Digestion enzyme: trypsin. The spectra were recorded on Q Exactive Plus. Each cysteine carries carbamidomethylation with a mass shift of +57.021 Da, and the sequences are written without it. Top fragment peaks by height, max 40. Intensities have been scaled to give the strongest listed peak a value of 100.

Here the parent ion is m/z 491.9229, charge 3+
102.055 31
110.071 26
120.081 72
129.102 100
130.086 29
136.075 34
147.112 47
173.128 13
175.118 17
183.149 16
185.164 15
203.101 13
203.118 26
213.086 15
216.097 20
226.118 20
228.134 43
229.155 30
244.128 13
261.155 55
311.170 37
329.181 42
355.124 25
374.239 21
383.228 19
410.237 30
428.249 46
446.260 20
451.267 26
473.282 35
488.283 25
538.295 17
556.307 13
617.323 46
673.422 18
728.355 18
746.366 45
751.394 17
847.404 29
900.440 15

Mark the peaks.
147.112 is y1+ +K, 261.155 is y2+ +N, 374.239 is y3+ +L, 488.283 is y4+ +N, 617.323 is y5+ +E, 746.366 is y6+ +E, 216.097 is b2+ +QS, 329.181 is b3+ +L, 428.249 is b4+ +V, 556.307 is b5+ +Q, 129.102 is y1-H2O+, 130.086 is y1-NH3+, 244.128 is y2-NH3+, 728.355 is y6-H2O+, 900.440 is y8-H2O+, 311.170 is b3-H2O+, 410.237 is b4-H2O+, 538.295 is b5-H2O+, 228.134 is internal VQ, 102.055 is imm E

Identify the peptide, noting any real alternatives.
{"QSLVQATEENLNK": "almost certain, 99%"}